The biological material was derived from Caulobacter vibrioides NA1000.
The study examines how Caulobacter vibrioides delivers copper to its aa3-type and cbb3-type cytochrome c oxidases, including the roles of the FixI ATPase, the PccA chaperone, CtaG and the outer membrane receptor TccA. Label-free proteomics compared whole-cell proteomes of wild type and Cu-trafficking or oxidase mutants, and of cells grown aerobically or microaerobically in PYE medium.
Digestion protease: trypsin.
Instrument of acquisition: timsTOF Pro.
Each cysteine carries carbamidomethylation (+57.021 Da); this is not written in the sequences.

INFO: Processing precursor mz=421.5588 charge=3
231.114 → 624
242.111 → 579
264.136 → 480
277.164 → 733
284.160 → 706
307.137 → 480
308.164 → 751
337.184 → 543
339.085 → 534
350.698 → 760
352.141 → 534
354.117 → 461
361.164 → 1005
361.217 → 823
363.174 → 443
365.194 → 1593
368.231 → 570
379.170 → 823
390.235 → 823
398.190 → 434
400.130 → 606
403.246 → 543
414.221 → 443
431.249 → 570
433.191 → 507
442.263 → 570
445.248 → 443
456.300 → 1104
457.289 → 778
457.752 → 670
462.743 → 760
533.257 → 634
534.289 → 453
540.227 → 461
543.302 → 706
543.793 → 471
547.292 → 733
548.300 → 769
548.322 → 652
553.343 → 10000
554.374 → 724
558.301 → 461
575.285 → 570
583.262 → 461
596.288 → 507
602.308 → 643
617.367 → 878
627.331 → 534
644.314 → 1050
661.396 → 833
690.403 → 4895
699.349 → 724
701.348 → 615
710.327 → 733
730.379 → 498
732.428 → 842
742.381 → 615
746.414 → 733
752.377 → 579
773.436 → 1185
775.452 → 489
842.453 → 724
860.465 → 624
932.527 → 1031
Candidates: {"LGPASM[Oxidation]HPALPR": "highly likely"}
Modified residues: oxidation on M6
Precursor error: -4.4 ppm
Bond coverage: 5 of 11
From protein: UDP-N-acetylglucosamine 4,6-dehydratase/UDP-D-quinovosamine 4-dehydrogenase (CCNA_03316, A0A0H3CEK5)
Location: 132-143
Taxon: Caulobacter vibrioides
Explained peaks: 368.231 [y3-NH3+], 456.300 [y4+], 462.743 [y8++], 553.343 [y5+], 575.285 [y11++], 690.403 [y6+], 710.327 [b7+], 773.436 [y7-CH4SO+], 860.465 [y8-CH4SO+]